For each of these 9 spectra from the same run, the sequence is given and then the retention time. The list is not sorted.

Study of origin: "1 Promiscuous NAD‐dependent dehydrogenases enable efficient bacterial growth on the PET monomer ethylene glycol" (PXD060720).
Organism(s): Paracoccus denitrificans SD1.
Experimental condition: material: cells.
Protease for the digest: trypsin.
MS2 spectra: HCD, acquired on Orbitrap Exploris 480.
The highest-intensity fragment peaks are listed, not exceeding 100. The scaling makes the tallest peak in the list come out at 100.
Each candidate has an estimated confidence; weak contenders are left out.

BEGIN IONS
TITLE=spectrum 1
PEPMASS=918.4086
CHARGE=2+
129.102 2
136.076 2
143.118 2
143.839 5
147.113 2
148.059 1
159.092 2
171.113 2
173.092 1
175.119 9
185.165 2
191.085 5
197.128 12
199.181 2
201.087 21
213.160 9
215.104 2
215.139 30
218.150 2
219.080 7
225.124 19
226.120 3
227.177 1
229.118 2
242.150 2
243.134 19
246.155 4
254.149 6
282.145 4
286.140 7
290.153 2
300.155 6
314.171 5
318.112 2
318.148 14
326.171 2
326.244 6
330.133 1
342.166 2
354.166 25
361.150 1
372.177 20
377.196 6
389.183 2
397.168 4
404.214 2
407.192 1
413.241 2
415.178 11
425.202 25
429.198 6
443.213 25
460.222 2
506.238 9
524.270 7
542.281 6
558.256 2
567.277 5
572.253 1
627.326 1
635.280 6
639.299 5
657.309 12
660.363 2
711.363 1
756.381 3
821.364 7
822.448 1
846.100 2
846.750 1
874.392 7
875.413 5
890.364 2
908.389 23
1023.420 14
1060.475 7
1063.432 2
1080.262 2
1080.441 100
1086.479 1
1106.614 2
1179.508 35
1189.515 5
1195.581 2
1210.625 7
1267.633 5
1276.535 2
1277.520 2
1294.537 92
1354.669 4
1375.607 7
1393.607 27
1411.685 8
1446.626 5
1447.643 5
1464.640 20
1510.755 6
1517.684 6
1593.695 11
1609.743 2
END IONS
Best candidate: EIEAVDVGDSWEEMAR
Estimated confidence: firm, 99%
Peak assignments:
internal AV-CO: 143.118
imm. W: 159.092
internal AV: 171.113
internal EA-CO: 173.092
y1: 175.119
internal EA: 201.087
internal VD: 215.104
a2: 215.139
b2-H2O: 225.124
b2: 243.134
y2: 246.155
internal EAV-H2O: 282.145
internal AVD: 286.140
internal EAV: 300.155
internal IEA: 314.171
b3-H2O: 354.166
b3: 372.177
y3: 377.196
internal IEAV: 413.241
b4-H2O: 425.202
b4: 443.213
y4: 506.238
b5-H2O: 524.270
b5: 542.281
y5: 635.280
b6-H2O: 639.299
b6: 657.309
b7: 756.381
y6: 821.364
y7: 908.389
y8: 1023.420
y9: 1080.441
y10: 1179.508
y11-H2O: 1276.535
y11-NH3: 1277.520
y11: 1294.537
y12: 1393.607
y13-H2O: 1446.626
y13: 1464.640
y14: 1593.695
Likely also present: VLIVGSGPAGYTAAVYAAR, 2+, precursor 918.50. Ions: b2 213.160, b3 326.244, y8 822.448, y12 1210.625, y14 1354.669, y16 1510.755
RT (min): 71.2

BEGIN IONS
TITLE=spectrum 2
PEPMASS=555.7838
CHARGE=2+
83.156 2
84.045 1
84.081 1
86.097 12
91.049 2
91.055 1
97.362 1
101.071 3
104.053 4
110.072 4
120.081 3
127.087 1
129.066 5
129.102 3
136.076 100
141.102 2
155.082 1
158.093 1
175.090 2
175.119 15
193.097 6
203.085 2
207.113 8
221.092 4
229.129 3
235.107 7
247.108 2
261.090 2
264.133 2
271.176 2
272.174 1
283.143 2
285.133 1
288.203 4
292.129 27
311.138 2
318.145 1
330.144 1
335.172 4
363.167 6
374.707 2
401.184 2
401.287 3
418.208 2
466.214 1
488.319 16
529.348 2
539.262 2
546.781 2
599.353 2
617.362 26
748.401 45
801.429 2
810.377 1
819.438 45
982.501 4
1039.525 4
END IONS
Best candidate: AGYAMESLIR
Estimated confidence: firm, 99%
Peak assignments:
imm. E-H2O: 84.045
imm. L/I: 86.097
a2: 101.071
imm. M: 104.053
b2: 129.066
imm. Y: 136.076
y1-NH3: 158.093
internal AM-CO: 175.090
y1: 175.119
internal GY-CO: 193.097
internal AM: 203.085
internal YA-CO: 207.113
internal GY: 221.092
internal YA: 235.107
internal ME: 261.090
a3: 264.133
y2-NH3: 271.176
y2: 288.203
b3: 292.129
a4: 335.172
b4: 363.167
y6 2+: 374.707
y3: 401.287
y4: 488.319
precursor-H2O 2+: 546.781
y5-H2O: 599.353
y5: 617.362
y6: 748.401
y7-H2O: 801.429
y7: 819.438
y8: 982.501
y9: 1039.525
RT (min): 56.4

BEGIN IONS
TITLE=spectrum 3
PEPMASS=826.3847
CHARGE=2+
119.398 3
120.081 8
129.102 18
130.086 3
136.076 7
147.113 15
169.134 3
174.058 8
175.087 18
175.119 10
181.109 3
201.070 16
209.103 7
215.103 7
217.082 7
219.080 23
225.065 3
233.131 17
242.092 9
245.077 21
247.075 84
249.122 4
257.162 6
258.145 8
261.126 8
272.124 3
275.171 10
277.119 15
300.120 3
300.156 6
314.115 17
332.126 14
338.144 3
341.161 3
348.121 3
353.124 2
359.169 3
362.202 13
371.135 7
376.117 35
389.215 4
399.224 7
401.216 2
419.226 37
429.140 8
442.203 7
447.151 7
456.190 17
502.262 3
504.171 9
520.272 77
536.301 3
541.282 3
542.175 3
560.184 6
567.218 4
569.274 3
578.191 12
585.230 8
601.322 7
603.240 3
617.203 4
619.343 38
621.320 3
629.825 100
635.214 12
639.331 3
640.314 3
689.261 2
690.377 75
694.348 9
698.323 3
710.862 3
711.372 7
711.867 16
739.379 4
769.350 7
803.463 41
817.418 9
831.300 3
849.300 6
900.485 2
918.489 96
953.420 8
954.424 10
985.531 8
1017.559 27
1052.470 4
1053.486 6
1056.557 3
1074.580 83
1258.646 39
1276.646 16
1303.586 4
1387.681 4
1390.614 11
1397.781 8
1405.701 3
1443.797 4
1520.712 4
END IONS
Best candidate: MDEW[Oxidation]GVDIAVTGSQK
Estimated confidence: firm, 99%
Peak assignments:
y1-H2O: 129.102
y1-NH3: 130.086
y1: 147.113
internal VD: 215.103
internal DE-CO: 217.082
a2: 219.080
internal DE: 245.077
b2: 247.075
y2-H2O: 257.162
y2-NH3: 258.145
internal GVD: 272.124
y2: 275.171
internal DIA: 300.156
internal EW[Oxidation]-H2O: 314.115
internal EW[Oxidation]: 332.126
a3: 348.121
internal W[Oxidation]GV: 359.169
y3: 362.202
b3: 376.117
internal VDIA: 399.224
y4-H2O: 401.216
y4: 419.226
internal DEW[Oxidation]-H2O: 429.140
internal DEW[Oxidation]: 447.151
y5-H2O: 502.262
internal DEW[Oxidation]G: 504.171
y5: 520.272
b4-H2O: 560.184
b4: 578.191
b5-H2O: 617.203
y6: 619.343
y12-H2O 2+: 629.825
b5: 635.214
y7: 690.377
y13-H2O 2+: 694.348
y8: 803.463
b7-H2O: 831.300
b7: 849.300
y9-H2O: 900.485
y9: 918.489
y10: 1017.559
y11: 1074.580
y12-H2O: 1258.646
y12: 1276.646
y13-H2O: 1387.681
y13: 1405.701
y14: 1520.712
RT (min): 53.8

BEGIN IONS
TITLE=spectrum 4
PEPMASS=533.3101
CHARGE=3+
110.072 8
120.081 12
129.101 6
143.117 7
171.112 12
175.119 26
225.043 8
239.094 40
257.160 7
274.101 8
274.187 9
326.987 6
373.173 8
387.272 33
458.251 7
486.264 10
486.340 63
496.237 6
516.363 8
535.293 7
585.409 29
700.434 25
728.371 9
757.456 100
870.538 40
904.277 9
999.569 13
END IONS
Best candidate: VASDLLELGDVVLVR
Estimated confidence: firm, 99%
Peak assignments:
a2: 143.117
b2: 171.112
y1: 175.119
y2-NH3: 257.160
internal ASD: 274.101
y2: 274.187
b4: 373.173
y3: 387.272
y4: 486.340
y5: 585.409
y6: 700.434
y7: 757.456
y8: 870.538
RT (min): 99.9

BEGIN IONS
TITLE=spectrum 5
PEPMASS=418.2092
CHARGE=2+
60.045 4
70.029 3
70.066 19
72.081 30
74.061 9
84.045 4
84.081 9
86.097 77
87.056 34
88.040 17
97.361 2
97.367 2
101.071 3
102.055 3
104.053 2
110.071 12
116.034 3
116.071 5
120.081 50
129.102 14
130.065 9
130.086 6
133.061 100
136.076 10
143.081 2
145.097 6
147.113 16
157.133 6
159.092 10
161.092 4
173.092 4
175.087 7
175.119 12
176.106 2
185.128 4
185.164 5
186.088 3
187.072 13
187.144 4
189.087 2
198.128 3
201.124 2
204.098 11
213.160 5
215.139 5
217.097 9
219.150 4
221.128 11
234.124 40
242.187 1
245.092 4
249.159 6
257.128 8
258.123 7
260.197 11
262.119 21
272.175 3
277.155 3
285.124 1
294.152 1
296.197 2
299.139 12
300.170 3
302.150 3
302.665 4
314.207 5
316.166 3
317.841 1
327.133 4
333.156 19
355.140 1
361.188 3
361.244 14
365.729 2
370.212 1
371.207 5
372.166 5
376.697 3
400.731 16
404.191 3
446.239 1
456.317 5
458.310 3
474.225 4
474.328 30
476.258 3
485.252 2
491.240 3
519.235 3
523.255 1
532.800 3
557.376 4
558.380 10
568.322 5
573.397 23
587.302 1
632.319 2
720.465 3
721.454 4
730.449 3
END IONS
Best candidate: FNAWLAN
Estimated confidence: good, 95%
Peak assignments:
imm. L/I: 86.097
imm. N: 87.056
y1-NH3: 116.034
imm. F: 120.081
y1: 133.061
imm. W: 159.092
y2-H2O: 186.088
y2-NH3: 187.072
y2: 204.098
a2: 234.124
b2-NH3: 245.092
b2: 262.119
b3: 333.156
internal AWL: 371.207
internal NAW: 372.166
y4-H2O: 485.252
a4: 491.240
b4: 519.235
b5: 632.319
RT (min): 59.6

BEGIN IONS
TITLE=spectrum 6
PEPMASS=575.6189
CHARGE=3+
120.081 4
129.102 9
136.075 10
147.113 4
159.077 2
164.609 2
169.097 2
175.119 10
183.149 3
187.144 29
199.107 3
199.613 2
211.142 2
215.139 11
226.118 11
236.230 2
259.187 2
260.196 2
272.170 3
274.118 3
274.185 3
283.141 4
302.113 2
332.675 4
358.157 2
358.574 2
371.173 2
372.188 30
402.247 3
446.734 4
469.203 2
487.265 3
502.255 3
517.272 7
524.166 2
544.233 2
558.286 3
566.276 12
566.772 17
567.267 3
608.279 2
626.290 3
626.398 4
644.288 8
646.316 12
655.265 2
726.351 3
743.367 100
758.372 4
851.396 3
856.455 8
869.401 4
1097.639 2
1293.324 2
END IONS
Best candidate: TLADEGGPQLPEDQVR
Estimated confidence: firm, 99%
Peak assignments:
y1: 175.119
internal LP-CO: 183.149
a2: 187.144
internal LP: 211.142
b2: 215.139
internal PQ: 226.118
y2: 274.185
internal GPQ: 283.141
y6 2+: 372.188
y3: 402.247
y4: 517.272
b7: 644.288
y5: 646.316
y6: 743.367
b9-H2O: 851.396
y7: 856.455
b9: 869.401
RT (min): 41.7

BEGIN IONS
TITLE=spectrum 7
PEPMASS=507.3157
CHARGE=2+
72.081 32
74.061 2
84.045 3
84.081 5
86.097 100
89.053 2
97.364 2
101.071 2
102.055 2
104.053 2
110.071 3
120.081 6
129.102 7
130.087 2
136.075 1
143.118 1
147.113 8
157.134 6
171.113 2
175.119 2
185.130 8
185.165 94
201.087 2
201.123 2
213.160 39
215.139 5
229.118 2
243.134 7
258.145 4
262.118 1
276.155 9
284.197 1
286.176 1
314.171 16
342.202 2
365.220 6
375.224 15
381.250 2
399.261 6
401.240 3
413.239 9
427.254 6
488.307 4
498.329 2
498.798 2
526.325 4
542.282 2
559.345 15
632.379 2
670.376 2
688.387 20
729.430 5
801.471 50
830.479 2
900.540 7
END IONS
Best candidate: LVIEAIVEK
Estimated confidence: firm, 99%
Peak assignments:
imm. V: 72.081
imm. E-H2O: 84.045
imm. K-NH3: 84.081
imm. L/I: 86.097
imm. E: 102.055
y1-H2O: 129.102
y1-NH3: 130.087
y1: 147.113
internal AI-CO: 157.134
internal AI: 185.130
a2: 185.165
internal EA: 201.087
internal VE-CO: 201.123
b2: 213.160
internal IE-CO: 215.139
internal VE: 229.118
internal IE: 243.134
y2-H2O: 258.145
y2: 276.155
internal AIV: 284.197
internal IEA: 314.171
internal VIE: 342.202
y3: 375.224
y7 2+: 401.240
internal VIEA: 413.239
internal IEAI: 427.254
y4: 488.307
a5: 498.329
precursor-NH3 2+: 498.798
b5: 526.325
y5: 559.345
y6-H2O: 670.376
y6: 688.387
y7: 801.471
y8: 900.540
RT (min): 59.0

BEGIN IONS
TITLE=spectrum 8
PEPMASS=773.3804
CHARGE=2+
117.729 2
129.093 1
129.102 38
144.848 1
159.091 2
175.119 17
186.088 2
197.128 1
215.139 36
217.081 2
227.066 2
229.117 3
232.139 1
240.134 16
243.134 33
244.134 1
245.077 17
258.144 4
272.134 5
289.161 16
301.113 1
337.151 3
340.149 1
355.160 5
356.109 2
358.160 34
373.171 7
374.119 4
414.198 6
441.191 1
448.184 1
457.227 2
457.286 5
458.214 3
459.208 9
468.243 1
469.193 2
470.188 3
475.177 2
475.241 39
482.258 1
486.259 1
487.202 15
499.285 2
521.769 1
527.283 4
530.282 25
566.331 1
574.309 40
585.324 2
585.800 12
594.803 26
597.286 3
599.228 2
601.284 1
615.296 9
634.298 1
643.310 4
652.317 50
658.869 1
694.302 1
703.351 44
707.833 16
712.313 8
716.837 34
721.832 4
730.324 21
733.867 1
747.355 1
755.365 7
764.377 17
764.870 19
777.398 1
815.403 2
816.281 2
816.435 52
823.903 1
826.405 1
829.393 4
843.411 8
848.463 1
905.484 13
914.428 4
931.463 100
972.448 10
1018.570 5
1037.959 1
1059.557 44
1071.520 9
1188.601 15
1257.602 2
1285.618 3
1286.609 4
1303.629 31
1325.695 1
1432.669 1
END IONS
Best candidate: LEDEKDLEVWNR
Estimated confidence: firm, 99%
Peak assignments:
imm. W: 159.091
y1: 175.119
a2: 215.139
internal ED-CO: 217.081
internal ED-H2O: 227.066
internal DL: 229.117
internal EK-H2O: 240.134
b2: 243.134
internal ED: 245.077
internal EK: 258.144
y2-NH3: 272.134
y2: 289.161
b3-H2O: 340.149
internal DEK-H2O: 355.160
internal EDE-H2O: 356.109
b3: 358.160
internal DEK: 373.171
internal EDE: 374.119
y7-H2O 2+: 457.227
y3-NH3: 458.214
a4: 459.208
b4-H2O: 469.193
y3: 475.241
internal EKDL: 486.259
b4: 487.202
y8-NH3 2+: 521.769
y8 2+: 530.282
y4: 574.309
y9-H2O 2+: 585.800
y9 2+: 594.803
b5-H2O: 597.286
b5: 615.296
y10-H2O 2+: 643.310
y10 2+: 652.317
y5: 703.351
y11-H2O 2+: 707.833
b6-H2O: 712.313
y11 2+: 716.837
b6: 730.324
precursor-H2O 2+: 764.377
precursor-NH3 2+: 764.870
y6: 816.435
b7: 843.411
y7-NH3: 914.428
y7: 931.463
b8: 972.448
y8: 1059.557
b9: 1071.520
y9: 1188.601
b10: 1257.602
y10-H2O: 1285.618
y10-NH3: 1286.609
y10: 1303.629
y11: 1432.669
RT (min): 46.5

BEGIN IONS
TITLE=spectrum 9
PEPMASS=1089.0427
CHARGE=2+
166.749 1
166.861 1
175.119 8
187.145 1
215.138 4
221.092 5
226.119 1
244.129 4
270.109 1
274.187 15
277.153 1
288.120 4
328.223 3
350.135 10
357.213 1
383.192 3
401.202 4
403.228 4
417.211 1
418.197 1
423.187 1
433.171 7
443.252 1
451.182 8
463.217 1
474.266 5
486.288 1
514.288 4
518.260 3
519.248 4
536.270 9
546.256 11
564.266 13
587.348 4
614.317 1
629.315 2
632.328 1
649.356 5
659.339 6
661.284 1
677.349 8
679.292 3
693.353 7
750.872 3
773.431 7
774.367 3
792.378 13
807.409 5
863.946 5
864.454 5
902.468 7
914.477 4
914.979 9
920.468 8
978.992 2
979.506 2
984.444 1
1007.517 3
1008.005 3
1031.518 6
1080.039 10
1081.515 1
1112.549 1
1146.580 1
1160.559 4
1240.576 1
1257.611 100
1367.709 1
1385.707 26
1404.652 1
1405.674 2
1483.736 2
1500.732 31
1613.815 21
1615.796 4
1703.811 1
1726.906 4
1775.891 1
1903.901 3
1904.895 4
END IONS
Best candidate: YGETLLDKPEEEWLAEVR
Estimated confidence: firm, 99%
Peak assignments:
y1: 175.119
internal TL-CO: 187.145
internal TL: 215.138
b2: 221.092
internal DK: 244.129
internal GET-H2O: 270.109
y2: 274.187
internal GET: 288.120
internal TLL: 328.223
b3: 350.135
internal LDK: 357.213
internal GETL: 401.202
y3: 403.228
a4: 423.187
b4-H2O: 433.171
internal TLLD: 443.252
b4: 451.182
y4: 474.266
a5: 536.270
b5-H2O: 546.256
b5: 564.266
y5: 587.348
y10 2+: 629.315
a6: 649.356
b6-H2O: 659.339
b6: 677.349
y11 2+: 693.353
y12 2+: 750.872
y6: 773.431
b7-H2O: 774.367
b7: 792.378
y13 2+: 807.409
y14 2+: 863.946
y14 2+ iso1: 864.454
y7: 902.468
y15 2+: 914.477
y15 2+ iso1: 914.979
b8: 920.468
y16 2+: 978.992
y17 2+: 1007.517
y8: 1031.518
precursor-H2O 2+: 1080.039
b10: 1146.580
y9: 1160.559
y10-NH3: 1240.576
y10: 1257.611
y11-H2O: 1367.709
y11: 1385.707
b12: 1404.652
y12: 1500.732
y13: 1613.815
b14: 1703.811
y14: 1726.906
b16: 1903.901
b16 iso1: 1904.895
RT (min): 82.8